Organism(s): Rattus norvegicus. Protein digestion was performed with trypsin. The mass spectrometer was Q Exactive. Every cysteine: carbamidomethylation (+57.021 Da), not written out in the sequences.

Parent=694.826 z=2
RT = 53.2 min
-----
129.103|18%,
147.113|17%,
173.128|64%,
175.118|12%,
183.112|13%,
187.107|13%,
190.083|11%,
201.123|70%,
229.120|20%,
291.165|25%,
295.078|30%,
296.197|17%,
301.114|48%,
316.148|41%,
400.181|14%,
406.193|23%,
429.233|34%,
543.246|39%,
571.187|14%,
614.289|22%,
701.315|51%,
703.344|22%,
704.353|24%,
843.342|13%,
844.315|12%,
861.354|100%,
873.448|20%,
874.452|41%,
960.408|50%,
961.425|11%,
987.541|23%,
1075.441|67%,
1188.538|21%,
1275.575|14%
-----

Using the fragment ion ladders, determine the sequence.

The precursor's neutral mass is 1387.637 Da, given m/z 694.826 and charge 2+.

Beginning at water plus a proton (19.018), read the y ions from the C-terminus:
y1 147.113: +128.095 = K
y3 291.165: +144.052 = tentatively G + S, order unknown
y4 406.193: +115.028 = D
y5 543.246: +137.053 = H
y6 614.289: +71.043 = A
y7 701.315: +87.026 = S
y8 861.354: +160.039 = C(+57.02)
y9 960.408: +99.054 = V
y10 1075.441: +115.033 = D
y11 1188.538: +113.097 = L/I
y12 1275.575: +87.037 = S
From the final y ion to the whole peptide (MH+): 113.07 = L/I

b ions: N-terminus first, starting mass one proton (1.007):
b2 201.123: +200.116 = tentatively L/I + S, or T + V, order unknown
b4 429.233: +228.110 = tentatively D + L/I, or E + V, or M + P, order unknown

Together the steps give LSLDVCSAHD<gap 144.052>K, with each open stretch written as its mass. Read L as L or I.

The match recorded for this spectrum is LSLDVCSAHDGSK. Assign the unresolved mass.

The gap of 144.052 is GS, calculated 144.053.
The whole peptide comes to 1387.640 Da, against 1387.637 measured.

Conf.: 99%
Peaks accounted for:
ion	m/z
y1-H2O	129.103
y1	147.113
a2	173.128
b2-H2O	183.112
b2	201.123
internal-LD	229.120
y3	291.165
b3-H2O	296.197
internal-SLD	316.148
y4	406.193
b4	429.233
y5	543.246
y6	614.289
y7	701.315
y8-H2O	843.342
y8-NH3	844.315
y8	861.354
y9	960.408
y10	1075.441
y11	1188.538
y12	1275.575
Probable co-eluting peptide: DGQVIGIGAGQQSR (2+), giving y1 175.118, b3 301.114, b4 400.181, y7 703.344, y9 873.448